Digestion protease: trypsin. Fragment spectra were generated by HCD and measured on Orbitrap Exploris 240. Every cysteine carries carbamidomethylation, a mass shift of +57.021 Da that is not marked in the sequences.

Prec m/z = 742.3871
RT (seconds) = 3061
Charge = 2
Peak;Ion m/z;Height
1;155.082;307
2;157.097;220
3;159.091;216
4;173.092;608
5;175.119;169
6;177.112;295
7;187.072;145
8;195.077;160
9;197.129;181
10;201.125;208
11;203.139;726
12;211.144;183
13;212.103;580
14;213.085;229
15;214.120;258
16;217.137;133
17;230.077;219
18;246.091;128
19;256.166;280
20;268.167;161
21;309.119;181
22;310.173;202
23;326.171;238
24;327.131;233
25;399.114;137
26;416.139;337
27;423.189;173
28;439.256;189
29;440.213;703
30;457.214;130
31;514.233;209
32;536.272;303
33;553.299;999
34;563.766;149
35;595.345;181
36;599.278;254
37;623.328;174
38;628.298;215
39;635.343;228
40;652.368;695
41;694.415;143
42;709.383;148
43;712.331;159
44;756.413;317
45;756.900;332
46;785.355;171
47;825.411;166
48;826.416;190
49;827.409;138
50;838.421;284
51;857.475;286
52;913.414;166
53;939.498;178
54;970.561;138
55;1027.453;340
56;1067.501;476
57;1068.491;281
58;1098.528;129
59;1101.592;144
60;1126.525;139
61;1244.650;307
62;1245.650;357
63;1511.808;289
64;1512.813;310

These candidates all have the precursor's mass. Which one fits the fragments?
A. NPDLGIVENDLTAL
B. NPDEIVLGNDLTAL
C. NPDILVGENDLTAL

C. Tally of matched b and y ions: 7 for A, 5 for B and 9 for C.

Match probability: 0.99
Matched peaks: [(195.077, "b2-NH3"), (203.139, "y2"), (212.103, "b2"), (309.119, "b3-H2O"), (326.171, "internal PDI"), (327.131, "b3"), (416.139, "internal GEND"), (423.189, "b4-NH3"), (439.256, "internal PDIL"), (440.213, "b4"), (536.272, "b5-NH3"), (553.299, "b5"), (595.345, "internal PDILVG"), (635.343, "b6-NH3"), (652.368, "b6"), (709.383, "b7"), (838.421, "b8"), (1067.501, "b10")]